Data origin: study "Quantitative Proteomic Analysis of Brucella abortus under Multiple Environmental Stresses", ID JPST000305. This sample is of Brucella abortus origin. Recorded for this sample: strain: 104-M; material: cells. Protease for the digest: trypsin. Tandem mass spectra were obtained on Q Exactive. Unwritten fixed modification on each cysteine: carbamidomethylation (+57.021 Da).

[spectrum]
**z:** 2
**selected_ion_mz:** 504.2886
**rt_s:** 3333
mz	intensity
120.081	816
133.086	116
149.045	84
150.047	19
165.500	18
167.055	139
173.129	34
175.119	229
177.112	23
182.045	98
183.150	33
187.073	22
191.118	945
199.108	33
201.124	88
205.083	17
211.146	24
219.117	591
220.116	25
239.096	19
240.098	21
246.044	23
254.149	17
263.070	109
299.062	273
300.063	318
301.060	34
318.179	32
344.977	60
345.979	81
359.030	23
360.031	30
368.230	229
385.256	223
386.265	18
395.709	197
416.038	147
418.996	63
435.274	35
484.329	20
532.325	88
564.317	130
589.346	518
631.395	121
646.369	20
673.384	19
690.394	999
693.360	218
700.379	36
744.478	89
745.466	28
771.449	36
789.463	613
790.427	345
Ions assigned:
- imm(F), 120.08
- internal VT-CO, 173.13
- y1+, 175.12
- internal PI-CO, 183.15
- a2+, 191.12
- internal VT, 201.12
- internal PI, 211.15
- b3+, 318.18
- y3-NH3+, 368.23
- y3+, 385.26
- y4+, 532.33
- y5+, 589.35
- y6+, 690.39
- y7-H2O+, 771.45
- y7+, 789.46
Leading candidate: AFVTGFPIR
Confidence: confident
Elemental formula: C49H74N12O11; Precursor mass error: +2.6 ppm; Intensity explained: 57%; Bonds covered: 6 of 8; Protein: Shikimate dehydrogenase (NADP(+)) (aroE, Q57AI9); Protein positions: 12-20; Neutral mass: 1006.563 Da